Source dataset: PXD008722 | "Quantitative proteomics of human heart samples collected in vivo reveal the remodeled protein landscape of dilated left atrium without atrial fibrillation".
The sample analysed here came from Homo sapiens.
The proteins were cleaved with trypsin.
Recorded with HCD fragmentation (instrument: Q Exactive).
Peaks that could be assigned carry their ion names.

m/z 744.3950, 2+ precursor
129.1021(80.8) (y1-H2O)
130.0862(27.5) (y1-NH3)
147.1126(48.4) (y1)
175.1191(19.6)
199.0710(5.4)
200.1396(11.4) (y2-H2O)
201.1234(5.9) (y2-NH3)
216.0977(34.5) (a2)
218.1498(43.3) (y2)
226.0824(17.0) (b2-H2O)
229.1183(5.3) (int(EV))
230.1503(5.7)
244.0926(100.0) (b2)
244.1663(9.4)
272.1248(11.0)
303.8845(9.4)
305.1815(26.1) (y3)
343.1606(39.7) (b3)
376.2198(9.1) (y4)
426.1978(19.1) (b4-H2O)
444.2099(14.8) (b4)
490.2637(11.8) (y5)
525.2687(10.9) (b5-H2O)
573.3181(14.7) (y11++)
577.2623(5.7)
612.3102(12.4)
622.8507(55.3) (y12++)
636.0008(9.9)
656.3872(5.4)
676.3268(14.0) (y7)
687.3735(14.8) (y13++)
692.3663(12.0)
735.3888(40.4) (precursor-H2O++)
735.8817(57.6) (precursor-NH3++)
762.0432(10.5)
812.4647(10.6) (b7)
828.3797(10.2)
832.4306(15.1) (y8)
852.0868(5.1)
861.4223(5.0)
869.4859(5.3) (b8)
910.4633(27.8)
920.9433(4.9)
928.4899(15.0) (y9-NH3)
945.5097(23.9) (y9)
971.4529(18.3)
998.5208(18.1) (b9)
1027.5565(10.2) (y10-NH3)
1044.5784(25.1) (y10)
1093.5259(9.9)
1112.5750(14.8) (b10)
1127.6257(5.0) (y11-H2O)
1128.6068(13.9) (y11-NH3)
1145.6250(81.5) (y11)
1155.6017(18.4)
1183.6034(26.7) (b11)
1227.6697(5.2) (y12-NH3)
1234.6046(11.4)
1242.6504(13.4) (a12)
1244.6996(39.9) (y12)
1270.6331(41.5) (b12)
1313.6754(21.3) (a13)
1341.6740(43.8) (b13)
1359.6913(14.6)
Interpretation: NEVTVLRGENASAK (prob. 99%)
Elemental formula: C61H106N20O23; Calculated monoisotopic mass: 1486.7740 Da; Precursor error: +1.0 ppm; Share of listed intensity explained: 82%; Backbone bonds with an ion: 13 of 13; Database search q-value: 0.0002; Protein match: CAP-Gly domain-containing linker protein 1 (CLIP1, P30622); Protein positions: 1254-1267; Taxon: Homo sapiens